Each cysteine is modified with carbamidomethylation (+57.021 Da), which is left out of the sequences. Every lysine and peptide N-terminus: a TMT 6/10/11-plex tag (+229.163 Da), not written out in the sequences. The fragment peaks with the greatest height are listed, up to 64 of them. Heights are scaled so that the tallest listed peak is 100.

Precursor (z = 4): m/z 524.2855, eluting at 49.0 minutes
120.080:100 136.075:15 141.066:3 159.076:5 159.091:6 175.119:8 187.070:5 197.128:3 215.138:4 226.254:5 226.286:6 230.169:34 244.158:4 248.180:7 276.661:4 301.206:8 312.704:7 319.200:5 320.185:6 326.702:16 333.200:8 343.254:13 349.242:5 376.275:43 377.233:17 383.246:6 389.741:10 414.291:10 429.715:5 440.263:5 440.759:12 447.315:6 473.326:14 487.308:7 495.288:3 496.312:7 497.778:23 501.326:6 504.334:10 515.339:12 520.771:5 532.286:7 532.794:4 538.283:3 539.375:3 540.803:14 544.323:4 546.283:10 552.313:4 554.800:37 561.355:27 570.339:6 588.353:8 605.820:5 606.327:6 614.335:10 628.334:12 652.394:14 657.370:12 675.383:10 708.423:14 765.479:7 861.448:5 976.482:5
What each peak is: 120.080: immonium F, 197.128: internal-IT-H2O, 215.138: internal-IT, 230.169: cleaved tag, 244.158: y2-NH3^2, 301.206: b1, 326.702: b4^2, 376.275: y1, 383.246: b5^2, 414.291: b2, 440.759: b6^2, 487.308: y2-NH3, 497.778: b7^2, 504.334: y2, 515.339: b3, 544.323: y3-NH3, 546.283: b8-NH3^2, 554.800: b8^2, 561.355: y3, 628.334: b9^2, 652.394: b4, 708.423: y4, 765.479: b5
Plausible peptides:
- AITHLN[+0.9840]NNFMFGQK (confidence 50%)
- AITHLNN[+0.9840]NFMFGQK (confidence 40%)
- AITHLNNN[+0.9840]FMFGQK (confidence 5%)
The fragments leave the site open.
From protein: Heterogeneous nuclear ribonucleoprotein L (HNRNPL, P14866)
Neutral mass: 2093.113 Da

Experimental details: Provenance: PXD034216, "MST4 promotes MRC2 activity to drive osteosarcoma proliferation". Taxonomy: Homo sapiens. Experimental condition: strain: SaOS-2; material: osteosarcoma cells; tmt mix: MST4 overexpression and empty vector control, three replicates each. Digestion was done with trypsin. These are HCD spectra acquired on Orbitrap Fusion.